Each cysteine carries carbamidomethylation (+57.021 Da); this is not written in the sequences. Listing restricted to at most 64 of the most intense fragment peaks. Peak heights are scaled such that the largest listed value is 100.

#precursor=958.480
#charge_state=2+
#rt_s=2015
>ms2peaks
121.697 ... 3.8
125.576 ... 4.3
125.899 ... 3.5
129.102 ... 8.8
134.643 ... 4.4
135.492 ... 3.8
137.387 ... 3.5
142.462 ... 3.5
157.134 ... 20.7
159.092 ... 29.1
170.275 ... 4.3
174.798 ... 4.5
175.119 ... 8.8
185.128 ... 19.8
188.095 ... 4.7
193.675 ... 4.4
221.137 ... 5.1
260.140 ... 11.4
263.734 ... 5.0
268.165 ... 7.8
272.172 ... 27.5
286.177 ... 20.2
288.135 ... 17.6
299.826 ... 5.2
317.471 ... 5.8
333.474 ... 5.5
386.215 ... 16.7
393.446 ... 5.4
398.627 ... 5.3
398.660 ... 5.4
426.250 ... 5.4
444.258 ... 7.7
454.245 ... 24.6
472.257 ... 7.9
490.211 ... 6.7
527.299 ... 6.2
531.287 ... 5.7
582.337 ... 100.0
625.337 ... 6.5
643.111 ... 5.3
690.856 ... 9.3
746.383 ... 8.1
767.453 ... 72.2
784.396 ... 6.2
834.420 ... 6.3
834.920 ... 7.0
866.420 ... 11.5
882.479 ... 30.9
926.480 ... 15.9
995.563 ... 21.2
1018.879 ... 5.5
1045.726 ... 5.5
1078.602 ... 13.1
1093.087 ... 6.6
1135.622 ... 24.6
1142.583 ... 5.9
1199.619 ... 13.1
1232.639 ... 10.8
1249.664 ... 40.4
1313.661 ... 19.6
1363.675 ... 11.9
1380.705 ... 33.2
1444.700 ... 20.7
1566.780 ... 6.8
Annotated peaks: 157.13 = a2; 159.09 = imm. W; 175.12 = y1; 185.13 = b2; 260.14 = internal-TW-CO; 268.17 = b3-H2O; 272.17 = y2; 286.18 = b3; 288.14 = internal-TW; 386.22 = y3; 444.26 = a4; 454.25 = b4-H2O; 472.26 = b4; 582.34 = y5; 767.45 = y7; 834.42 = y15-CH4SO++; 834.92 = y15-CH4SO++ isotope; 866.42 = y15++; 882.48 = y8; 926.48 = parent-CH4SO++; 995.56 = y9; 1078.60 = y10-CH4SO; 1135.62 = y11-CH4SO; 1199.62 = y11; 1249.66 = y12-CH4SO; 1313.66 = y12; 1380.71 = y13-CH4SO; 1444.70 = y13; 1566.78 = y14-CH4SO
Putative peptide: AITWMNGM(+15.99)IDGKPVNPR (confidence 99%)
Cleavages seen: 12 of 16; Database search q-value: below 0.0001

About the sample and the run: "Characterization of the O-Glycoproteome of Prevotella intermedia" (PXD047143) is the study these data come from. The sample was taken from Prevotella intermedia ATCC 25611 = DSM 20706. Recorded for this sample: strain: ATCC 25611. Cleavage enzyme: trypsin. MS/MS acquired on Orbitrap Fusion Lumos.